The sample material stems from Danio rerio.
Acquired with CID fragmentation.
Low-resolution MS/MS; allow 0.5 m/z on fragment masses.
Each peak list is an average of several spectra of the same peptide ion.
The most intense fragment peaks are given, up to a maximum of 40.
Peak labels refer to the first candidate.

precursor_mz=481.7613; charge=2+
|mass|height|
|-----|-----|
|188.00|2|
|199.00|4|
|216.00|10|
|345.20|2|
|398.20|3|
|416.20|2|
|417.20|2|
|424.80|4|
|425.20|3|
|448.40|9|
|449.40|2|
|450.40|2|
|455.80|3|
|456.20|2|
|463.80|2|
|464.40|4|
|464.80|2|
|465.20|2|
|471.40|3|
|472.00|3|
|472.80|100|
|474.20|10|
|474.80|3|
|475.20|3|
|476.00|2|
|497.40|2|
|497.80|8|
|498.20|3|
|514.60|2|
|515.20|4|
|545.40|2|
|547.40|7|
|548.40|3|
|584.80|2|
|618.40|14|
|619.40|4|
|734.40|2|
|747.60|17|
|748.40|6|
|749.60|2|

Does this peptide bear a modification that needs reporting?
No.

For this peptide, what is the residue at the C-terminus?
K, lysine.

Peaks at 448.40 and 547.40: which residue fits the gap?
The distance between the peaks is 99.00, which fits the residue mass of valine (V), 99.07.

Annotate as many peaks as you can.
y4 (448.40), y5 +V (547.40), y6 +A (618.40), y7 +E (747.60), y8(2+) +T (424.80), b2 +NT (216.00), b3 +E (345.20), b4 +A (416.20), b5 +V (515.20), b2-NH3 (199.00), b4-H2O (398.20), b5-H2O (497.40), b5-NH3 (498.20), prec-H2O(2+) (472.80), y4 iso1 (449.40), y5 iso1 (548.40), y6 iso1 (619.40), y7 iso1 (748.40)

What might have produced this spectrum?
- NTEAVSLTK | 99%

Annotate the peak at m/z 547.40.
The signal at m/z 547.40 corresponds to y5, namely the last 5 residues (VSLTK), charge 1+.

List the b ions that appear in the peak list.
b2, b3, b4 and b5.